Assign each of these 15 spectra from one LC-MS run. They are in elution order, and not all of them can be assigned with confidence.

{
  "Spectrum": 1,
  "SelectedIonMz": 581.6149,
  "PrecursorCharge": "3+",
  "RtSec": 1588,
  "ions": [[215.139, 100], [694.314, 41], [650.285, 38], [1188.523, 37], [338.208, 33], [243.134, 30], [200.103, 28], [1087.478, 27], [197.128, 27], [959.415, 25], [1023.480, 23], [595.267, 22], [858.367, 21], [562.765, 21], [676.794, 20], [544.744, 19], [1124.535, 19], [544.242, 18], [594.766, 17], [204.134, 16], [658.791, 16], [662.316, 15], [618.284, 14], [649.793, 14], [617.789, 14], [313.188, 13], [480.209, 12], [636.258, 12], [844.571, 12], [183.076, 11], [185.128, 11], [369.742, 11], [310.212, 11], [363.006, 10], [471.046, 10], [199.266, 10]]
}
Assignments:
185.128  int(IA)
200.103  int(AQ)
204.134  y2
215.139  a2
243.134  b2
313.188  int(IAQ)
338.208  b3-H2O
480.209  y4
544.242  y10^2+
544.744  y10^2+ iso1
562.765  y11-CH4SO^2+
594.766  y11^2+
595.267  y11^2+ iso1
649.793  y12-H2O^2+
650.285  y12-NH3^2+
658.791  y12^2+
662.316  y13-CH4SO^2+
694.314  y13^2+
858.367  y7
959.415  y8
1023.480  y10-CH4SO
1087.478  y10
1188.523  y11
ID: EIIAQTGATSM(+31.99)KEM(+15.99)GK (strong)
Monoisotopic mass: 1741.8226 Da; Matched intensity: 77%; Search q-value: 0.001; Residues the ladder does not order: E1-I2, G7-A8, S10-K12, E13-M14, G15-K16

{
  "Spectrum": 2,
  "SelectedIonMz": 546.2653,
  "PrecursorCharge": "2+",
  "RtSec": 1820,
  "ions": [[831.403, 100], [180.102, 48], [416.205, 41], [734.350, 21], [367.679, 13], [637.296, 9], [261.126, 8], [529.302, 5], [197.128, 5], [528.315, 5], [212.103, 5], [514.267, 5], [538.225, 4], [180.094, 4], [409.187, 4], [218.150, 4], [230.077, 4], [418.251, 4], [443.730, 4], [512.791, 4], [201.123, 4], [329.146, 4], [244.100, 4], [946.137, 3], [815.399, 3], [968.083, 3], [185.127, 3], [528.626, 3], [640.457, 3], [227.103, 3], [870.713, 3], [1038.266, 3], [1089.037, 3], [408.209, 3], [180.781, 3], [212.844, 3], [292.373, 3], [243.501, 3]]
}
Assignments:
197.128  b2-CH4SO
261.126  b2
367.679  y6^2+
409.187  y3
416.205  y7^2+
514.267  p-CH4SO^2+
538.225  y4
637.296  y5
734.350  y6
831.403  y7
ID: IM(+15.99)PPVEAM(+31.99)R (strong)
Monoisotopic mass: 1090.5151 Da; Matched intensity: 60%; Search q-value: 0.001; Residues the ladder does not order: I1-M2, A7-R9

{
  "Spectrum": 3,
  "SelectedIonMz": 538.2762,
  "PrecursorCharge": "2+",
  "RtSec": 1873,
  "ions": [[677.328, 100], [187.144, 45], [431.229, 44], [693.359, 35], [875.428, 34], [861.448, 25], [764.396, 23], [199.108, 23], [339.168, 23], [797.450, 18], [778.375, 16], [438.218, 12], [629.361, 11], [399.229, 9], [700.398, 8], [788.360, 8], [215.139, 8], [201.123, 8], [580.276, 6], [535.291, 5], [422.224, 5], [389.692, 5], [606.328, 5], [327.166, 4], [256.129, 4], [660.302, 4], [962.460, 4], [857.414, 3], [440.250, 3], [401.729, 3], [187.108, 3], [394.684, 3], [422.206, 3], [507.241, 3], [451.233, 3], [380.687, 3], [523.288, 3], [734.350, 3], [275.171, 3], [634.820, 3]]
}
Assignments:
199.108  int(PT)
201.123  b2
339.168  y5^2+
380.687  y6-H2O^2+
389.692  y6^2+
438.218  y7^2+
451.233  y3
580.276  y4
660.302  y5-NH3
677.328  y5
778.375  y6
857.414  y7-H2O
875.428  y7
962.460  y8
ID: LSPTPEM(+31.99)IR (strong)
Monoisotopic mass: 1074.5379 Da; Matched intensity: 46%; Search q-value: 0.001; Residues the ladder does not order: M7-R9

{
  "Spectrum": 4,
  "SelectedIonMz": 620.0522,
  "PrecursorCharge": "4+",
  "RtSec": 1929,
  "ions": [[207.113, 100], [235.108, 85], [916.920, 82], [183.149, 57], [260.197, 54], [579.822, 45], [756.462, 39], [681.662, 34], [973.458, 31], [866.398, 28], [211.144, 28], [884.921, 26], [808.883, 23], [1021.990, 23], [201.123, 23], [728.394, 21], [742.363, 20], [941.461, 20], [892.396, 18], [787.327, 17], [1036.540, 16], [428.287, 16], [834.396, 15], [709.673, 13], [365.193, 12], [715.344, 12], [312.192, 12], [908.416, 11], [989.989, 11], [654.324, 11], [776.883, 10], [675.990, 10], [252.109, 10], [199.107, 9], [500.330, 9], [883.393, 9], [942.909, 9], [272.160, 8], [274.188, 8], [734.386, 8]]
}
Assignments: no assignments
ID: no confident match

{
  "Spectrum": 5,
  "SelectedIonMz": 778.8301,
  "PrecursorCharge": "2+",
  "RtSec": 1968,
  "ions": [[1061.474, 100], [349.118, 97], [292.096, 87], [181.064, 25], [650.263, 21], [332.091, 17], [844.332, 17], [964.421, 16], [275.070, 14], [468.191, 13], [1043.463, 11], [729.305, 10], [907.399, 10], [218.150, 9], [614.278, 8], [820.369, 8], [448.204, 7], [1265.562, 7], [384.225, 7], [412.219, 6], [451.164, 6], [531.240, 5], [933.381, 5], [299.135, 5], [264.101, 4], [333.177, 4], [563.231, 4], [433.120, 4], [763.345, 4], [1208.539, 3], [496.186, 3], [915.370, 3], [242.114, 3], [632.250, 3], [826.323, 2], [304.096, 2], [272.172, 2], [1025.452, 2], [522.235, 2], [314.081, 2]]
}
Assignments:
218.150  y2
242.114  int(PGS)
264.101  a2
275.070  b2-NH3
292.096  b2
299.135  int(PGSG)
332.091  b3-NH3
333.177  y3
349.118  b3
412.219  int(PGSGI)
433.120  int(SDDD)
448.204  y4
468.191  a4
496.186  b4
522.235  y11-H2O^2+
531.240  y11^2+
563.231  y5
632.250  b6-H2O
650.263  b6
763.345  y7
820.369  y8
907.399  b9
964.421  y10
1043.463  y11-H2O
1061.474  y11
1208.539  y12
1265.562  y13
ID: M(+31.99)QGFPGSGISDDDAK (strong)
Monoisotopic mass: 1555.6461 Da; Matched intensity: 84%; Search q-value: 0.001; Residues the ladder does not order: M1-Q2, A14-K15

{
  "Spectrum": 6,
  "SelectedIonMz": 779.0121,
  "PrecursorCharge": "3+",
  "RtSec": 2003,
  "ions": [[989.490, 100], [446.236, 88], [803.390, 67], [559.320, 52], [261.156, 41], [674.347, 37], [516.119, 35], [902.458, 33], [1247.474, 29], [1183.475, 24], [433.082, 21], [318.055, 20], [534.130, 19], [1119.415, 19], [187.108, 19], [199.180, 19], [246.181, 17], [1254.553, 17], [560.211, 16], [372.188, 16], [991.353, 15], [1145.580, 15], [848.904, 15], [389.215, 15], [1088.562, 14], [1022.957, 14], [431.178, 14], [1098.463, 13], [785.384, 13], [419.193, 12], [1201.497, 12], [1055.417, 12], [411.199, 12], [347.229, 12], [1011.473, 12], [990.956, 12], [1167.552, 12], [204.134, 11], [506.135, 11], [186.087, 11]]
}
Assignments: no assignments
ID: not identified

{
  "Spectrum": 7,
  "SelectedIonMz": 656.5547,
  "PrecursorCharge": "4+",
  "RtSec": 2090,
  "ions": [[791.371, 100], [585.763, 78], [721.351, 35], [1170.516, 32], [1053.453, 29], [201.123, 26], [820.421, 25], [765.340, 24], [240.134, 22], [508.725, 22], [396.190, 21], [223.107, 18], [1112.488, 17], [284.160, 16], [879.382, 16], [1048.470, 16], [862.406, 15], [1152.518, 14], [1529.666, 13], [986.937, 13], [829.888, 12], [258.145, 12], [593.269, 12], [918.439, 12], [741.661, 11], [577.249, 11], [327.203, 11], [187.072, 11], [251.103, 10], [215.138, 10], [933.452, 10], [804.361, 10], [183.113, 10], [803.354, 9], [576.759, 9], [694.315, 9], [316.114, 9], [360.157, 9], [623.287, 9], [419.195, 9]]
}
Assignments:
183.113  b2-H2O
187.072  int(GE)
201.123  b2
223.107  int(SY-CO)
240.134  int(EK-H2O)
251.103  int(SY)
258.145  int(EK)
284.160  b3-H2O
316.114  int(GEE)
360.157  int(PFD)
419.195  y3-NH3
508.725  y8^2+
576.759  y10-H2O^2+
577.249  y10-NH3^2+
585.763  y10^2+
741.661  y19^3+
765.340  y6
879.382  y7
986.937  y17^2+
1170.516  y10
1529.666  y13
ID: LSTVSYGEEKPFDPGHNEEAW(+31.99)AK (very weak)

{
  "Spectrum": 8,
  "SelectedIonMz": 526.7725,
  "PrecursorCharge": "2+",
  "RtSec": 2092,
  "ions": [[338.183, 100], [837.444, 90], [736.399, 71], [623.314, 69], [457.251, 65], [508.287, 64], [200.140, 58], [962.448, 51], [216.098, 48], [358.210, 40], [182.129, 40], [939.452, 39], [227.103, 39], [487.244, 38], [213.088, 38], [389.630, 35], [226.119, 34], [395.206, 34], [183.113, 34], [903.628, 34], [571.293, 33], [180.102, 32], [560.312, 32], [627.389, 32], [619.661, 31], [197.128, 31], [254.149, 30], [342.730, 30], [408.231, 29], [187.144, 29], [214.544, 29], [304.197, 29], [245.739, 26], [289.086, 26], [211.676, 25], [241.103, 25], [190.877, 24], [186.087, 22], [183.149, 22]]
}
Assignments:
216.098  b2
338.183  y2
395.206  y3
508.287  y4
623.314  y5
736.399  y6
837.444  y7
ID: NTTLDLGYR (very strong)
Monoisotopic mass: 1051.5298 Da; Matched intensity: 30%; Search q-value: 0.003; Residues the ladder does not order: N1-T2, Y8-R9

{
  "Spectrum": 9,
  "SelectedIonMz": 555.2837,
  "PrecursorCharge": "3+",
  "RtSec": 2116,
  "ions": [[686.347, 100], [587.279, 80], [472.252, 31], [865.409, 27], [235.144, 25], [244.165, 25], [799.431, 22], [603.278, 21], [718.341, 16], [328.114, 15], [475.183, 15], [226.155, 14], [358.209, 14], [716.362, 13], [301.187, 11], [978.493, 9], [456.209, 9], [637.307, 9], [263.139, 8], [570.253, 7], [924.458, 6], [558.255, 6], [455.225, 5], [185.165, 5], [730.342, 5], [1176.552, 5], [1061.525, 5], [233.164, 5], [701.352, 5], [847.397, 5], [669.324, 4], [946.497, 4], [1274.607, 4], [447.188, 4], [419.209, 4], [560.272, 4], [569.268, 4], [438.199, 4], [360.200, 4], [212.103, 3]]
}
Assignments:
212.103  int(GGP)
226.155  y2-H2O
235.144  a2
244.165  y2
263.139  b2
301.187  y3
328.114  int(PN(+0.98)D)
358.209  y4
455.225  y5-NH3
456.209  int(KPN(+0.98)D)
472.252  y5
475.183  int(PN(+0.98)DF)
569.268  y6-H2O
570.253  y6-NH3
587.279  y6
637.307  y12^2+
669.324  y7-NH3
686.347  y7
701.352  y13^2+
718.341  b6
799.431  y8
847.397  b7-H2O
865.409  b7
946.497  y9
978.493  b8
1061.525  y10
1176.552  y11
ID: YVKPN(+0.98)DFLVDNGGPK (very strong)
Monoisotopic mass: 1662.8253 Da; Matched intensity: 85%; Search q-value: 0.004; Residues the ladder does not order: Y1-V2, P14-K15

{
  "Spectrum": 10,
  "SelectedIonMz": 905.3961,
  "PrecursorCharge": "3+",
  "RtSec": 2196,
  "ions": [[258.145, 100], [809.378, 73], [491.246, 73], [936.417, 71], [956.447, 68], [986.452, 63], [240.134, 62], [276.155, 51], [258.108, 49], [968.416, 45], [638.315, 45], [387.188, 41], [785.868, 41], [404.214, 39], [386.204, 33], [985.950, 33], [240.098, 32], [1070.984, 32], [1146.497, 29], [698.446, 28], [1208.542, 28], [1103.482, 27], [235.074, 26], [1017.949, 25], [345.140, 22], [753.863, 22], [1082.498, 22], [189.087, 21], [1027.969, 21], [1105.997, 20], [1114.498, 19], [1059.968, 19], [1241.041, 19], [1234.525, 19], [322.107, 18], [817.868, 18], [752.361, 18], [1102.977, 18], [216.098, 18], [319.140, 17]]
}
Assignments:
189.087  int(ST)
216.098  int(SQ)
235.074  int(SM(+15.99))
240.098  int(QE-H2O)
240.134  b3-H2O
258.108  int(QE)
258.145  b3
276.155  y2
319.140  int(FGN)
322.107  int(SSM(+15.99))
345.140  int(SQE)
386.204  y3-H2O
387.188  y3-NH3
404.214  y3
491.246  y4
638.315  y5
752.361  y6
809.378  y7
817.868  y13^2+
956.447  y8
968.416  y16^2+
1017.949  y17^2+
ID: VASTSSM(+15.99)VGEDMRDM(+31.99)IFGNFSQEK (very weak); alternatively VASTSSM(+15.99)VGEDM(+31.99)RDMIFGNFSQEK (very weak)

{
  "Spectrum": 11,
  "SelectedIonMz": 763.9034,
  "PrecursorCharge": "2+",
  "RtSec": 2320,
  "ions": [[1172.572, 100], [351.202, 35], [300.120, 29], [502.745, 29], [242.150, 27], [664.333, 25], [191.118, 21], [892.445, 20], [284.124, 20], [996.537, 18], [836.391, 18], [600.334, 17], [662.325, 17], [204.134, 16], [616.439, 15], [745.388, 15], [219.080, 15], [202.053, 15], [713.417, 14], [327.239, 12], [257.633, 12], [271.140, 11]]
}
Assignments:
242.150  b3
502.745  y9^2+
662.325  y5
836.391  y7
1172.572  y11
ID: AGLIPAPASSPNM(+31.99)IR (very weak)

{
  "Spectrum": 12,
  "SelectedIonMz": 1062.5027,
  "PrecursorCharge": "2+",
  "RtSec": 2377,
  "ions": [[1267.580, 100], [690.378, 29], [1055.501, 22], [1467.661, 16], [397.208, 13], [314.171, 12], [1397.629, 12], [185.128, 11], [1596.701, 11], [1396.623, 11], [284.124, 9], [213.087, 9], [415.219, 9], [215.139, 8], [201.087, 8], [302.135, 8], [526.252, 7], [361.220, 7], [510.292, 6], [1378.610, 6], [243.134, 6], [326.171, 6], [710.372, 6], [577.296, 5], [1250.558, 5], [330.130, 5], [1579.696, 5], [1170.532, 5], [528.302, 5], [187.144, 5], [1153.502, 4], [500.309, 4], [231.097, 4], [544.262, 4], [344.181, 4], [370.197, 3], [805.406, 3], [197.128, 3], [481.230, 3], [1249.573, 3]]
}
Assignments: no assignments
ID: no peptide assigned

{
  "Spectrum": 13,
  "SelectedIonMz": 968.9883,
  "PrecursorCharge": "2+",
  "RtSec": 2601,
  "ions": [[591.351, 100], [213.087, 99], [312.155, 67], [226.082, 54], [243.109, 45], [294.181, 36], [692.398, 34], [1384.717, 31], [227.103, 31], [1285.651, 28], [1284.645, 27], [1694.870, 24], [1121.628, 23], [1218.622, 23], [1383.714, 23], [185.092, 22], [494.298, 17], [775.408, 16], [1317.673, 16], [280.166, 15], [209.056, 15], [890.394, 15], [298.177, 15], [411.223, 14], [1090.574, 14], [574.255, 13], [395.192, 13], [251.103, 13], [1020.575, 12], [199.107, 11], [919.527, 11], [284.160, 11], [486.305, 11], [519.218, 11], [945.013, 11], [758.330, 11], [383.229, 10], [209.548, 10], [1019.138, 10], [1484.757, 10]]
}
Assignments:
185.092  int(PS)
199.107  int(TP)
213.087  int(PD)
226.082  b2-NH3
243.109  b2
280.166  int(PSI-H2O)
294.181  y2
298.177  int(PSI)
312.155  int(PDV)
411.223  int(PDVV)
494.298  y4
574.255  int(PDVVM(+31.99))
591.351  y5
692.398  y6
919.527  y8
1020.575  y9
1121.628  y10
1284.645  y11
1285.651  y11 iso1
1383.714  y12
1384.717  y12 iso1
1694.870  y15
ID: NQPDVVM(+31.99)TTNITPSIFK (strong)
Monoisotopic mass: 1935.9612 Da; Matched intensity: 74%; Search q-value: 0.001; Residues the ladder does not order: N1-Q2, P3-V5, N10-I11, S14-I15, F16-K17

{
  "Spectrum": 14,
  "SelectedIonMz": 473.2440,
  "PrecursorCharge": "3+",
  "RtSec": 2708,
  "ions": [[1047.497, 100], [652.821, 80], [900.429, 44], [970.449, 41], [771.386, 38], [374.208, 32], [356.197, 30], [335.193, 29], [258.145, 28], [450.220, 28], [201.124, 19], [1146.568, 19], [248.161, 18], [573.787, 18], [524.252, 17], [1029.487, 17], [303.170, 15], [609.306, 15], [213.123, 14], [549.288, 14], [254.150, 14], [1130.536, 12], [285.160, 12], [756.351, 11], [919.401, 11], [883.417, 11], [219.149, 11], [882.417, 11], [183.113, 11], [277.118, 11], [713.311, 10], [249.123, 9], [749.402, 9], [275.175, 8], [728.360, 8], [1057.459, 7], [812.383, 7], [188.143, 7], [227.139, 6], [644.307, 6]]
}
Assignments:
183.113  b2-H2O
201.124  b2
248.161  y2
254.150  b3-H2O
258.145  int(SAV)
335.193  y3
450.220  y4
524.252  y9^2+
549.288  y5
573.787  y10^2+
609.306  y11^2+
644.307  y12-NH3^2+
652.821  y12^2+
728.360  a7
749.402  y7
756.351  b7
882.417  y8-H2O
883.417  y8-H2O iso1
900.429  y8
1029.487  y9-H2O
1047.497  y9
1146.568  y10
ID: ISAVFESIVDSTK with a sodium ion in place of a proton (+21.982 Da); the site is not settled (strong)

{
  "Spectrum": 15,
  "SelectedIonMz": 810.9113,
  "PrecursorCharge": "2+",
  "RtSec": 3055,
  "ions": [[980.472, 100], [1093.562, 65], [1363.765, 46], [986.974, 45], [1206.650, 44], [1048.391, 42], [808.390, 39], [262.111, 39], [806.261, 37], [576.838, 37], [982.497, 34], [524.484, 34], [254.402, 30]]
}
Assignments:
808.390  y6
980.472  y8
1093.562  y9
1206.650  y10
ID: EGIDLLTAEDILM(+31.99)R (very weak)

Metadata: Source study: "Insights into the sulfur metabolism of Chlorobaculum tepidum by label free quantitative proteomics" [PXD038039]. Derived from Chlorobaculum tepidum TLS. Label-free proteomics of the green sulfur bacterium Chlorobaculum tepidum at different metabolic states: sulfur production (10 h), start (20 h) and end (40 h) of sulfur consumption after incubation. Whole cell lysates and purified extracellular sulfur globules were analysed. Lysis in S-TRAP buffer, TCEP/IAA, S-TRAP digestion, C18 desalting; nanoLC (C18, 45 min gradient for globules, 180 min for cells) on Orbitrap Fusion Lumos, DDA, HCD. Conditions of this sample: material: extracellular sulfur globules; time: 20 hours post incubation. Enzymatic digestion was performed using trypsin. Fragmentation = HCD.